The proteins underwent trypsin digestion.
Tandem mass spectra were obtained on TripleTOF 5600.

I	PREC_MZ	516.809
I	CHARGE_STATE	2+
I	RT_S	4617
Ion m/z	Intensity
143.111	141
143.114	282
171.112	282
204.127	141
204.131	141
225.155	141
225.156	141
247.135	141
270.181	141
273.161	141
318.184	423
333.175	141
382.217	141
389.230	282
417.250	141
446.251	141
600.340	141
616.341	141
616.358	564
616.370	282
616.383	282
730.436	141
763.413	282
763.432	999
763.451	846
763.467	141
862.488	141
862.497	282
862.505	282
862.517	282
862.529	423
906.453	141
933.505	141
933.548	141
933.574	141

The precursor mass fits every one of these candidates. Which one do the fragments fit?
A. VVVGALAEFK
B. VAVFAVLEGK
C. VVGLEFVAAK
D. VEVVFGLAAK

Option B. Match counts for b and y ions: 1 for A, 10 for B, 2 for C and 1 for D.

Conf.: secure
Peak identities: b2 (171.112) | y2 (204.131) | b3 (270.181) | y3 (333.175) | y7(2+) (382.217) | b4 (417.250) | y6 (616.370) | y7 (763.432) | y8 (862.505) | y9 (933.548)